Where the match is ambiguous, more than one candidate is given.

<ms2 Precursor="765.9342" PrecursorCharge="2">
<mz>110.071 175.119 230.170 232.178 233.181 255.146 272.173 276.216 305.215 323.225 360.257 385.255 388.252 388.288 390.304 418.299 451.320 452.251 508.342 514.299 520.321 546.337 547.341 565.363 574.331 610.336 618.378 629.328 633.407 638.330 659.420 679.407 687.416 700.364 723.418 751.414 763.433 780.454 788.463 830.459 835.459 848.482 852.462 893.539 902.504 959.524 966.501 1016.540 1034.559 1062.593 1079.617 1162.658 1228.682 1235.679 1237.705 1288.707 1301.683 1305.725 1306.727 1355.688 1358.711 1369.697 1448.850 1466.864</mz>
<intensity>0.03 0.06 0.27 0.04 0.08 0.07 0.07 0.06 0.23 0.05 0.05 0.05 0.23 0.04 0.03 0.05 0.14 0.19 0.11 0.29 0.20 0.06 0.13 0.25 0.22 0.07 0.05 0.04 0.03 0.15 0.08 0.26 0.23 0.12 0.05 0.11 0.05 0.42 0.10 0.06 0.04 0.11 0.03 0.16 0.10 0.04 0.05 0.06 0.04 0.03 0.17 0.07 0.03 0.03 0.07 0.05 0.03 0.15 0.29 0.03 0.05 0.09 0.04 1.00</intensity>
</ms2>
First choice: [TMTpro]-M[Oxidation]WITNGGK[TMTpro] (99%)
Calculated monoisotopic mass: 1529.8521 Da; Explained intensity: 42%; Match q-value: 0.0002; From protein: Medium-chain specific acyl-CoA dehydrogenase, mitochondrial (Acadm, P45952); Protein's organism: Mus musculus
Fragment ions:
- whole tag, 305.215
- y(1), 451.320
- b(1), 452.251
- y(2), 508.342
- y(3), 565.363
- b(2)-CH4SO, 574.331
- a(2), 610.336
- b(2), 638.330
- y(4), 679.407
- b(3)-CH4SO, 687.416
- a(3), 723.418
- b(3), 751.414
- y(5)-NH3, 763.433
- y(5), 780.454
- b(4)-CH4SO, 788.463
- b(4), 852.462
- y(6), 893.539
- b(5)-CH4SO, 902.504
- b(6)-CH4SO, 959.524
- b(5), 966.501
- y(7)-NH3, 1062.593
- y(7), 1079.617

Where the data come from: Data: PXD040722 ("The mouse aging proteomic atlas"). The sample originates from Mus musculus. Conditions of this sample: strain: C57BL/6J; genotype: wild type; mixed in run: ages 6, 15, 24 and 30 months. The protein sample was treated with trypsin for digestion. Data were collected on Orbitrap Fusion Lumos.